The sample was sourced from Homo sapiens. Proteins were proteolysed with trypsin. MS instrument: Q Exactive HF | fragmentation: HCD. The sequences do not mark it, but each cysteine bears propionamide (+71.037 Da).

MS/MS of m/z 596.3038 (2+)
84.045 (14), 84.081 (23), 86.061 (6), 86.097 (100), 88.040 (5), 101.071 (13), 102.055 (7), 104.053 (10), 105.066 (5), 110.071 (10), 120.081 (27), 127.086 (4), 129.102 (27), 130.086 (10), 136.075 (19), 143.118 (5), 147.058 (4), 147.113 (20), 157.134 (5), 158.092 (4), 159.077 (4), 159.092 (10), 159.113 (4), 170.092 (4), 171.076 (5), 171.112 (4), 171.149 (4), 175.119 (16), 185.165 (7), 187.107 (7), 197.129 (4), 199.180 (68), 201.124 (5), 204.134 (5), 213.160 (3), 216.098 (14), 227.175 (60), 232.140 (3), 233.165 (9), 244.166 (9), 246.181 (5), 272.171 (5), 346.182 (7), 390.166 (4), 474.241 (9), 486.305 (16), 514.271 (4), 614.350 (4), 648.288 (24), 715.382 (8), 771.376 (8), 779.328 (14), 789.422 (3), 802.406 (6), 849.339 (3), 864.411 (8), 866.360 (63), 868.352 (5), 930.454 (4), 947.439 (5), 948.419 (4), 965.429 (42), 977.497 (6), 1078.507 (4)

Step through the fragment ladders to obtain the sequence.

Precursor: m/z 596.3038; charge: 2+; neutral mass: 1190.593 Da.

Reading the y ions from the C-terminus, with water plus a proton (19.018) as the start:
y1 175.119: +156.101 = R
y3 346.182: +171.063 = a gap (could be G + N, in either order)
y4 474.241: +128.059 = Q
y5 648.288: +174.047 = C(+71.04)
y6 779.328: +131.040 = M
y7 866.360: +87.032 = S
y8 965.429: +99.069 = V
y9 1078.507: +113.078 = L/I
From the last y ion to the whole peptide (MH+): 113.09 = L/I

Result: LLVSMCQ[171.063]R, incomplete where a mass is shown. Any L could be I.

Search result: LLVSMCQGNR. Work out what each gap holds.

The gap of 171.063 is GN, calculated 171.064.
The peptide's calculated mass is 1190.590 Da.

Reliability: 99%
Ions assigned: [(84.045, "Q-NH3 immonium"), (86.097, "L/I immonium"), (101.071, "Q immonium"), (104.053, "M immonium"), (158.092, "y1-NH3"), (159.113, "int. VS-CO"), (175.119, "y1"), (185.165, "int. LV-CO"), (187.107, "int. VS"), (199.180, "a2"), (213.160, "int. LV"), (227.175, "b2"), (346.182, "y3"), (390.166, "y6 2+"), (474.241, "y4"), (648.288, "y5"), (779.328, "y6"), (849.339, "y7-NH3"), (866.360, "y7"), (965.429, "y8"), (1078.507, "y9")]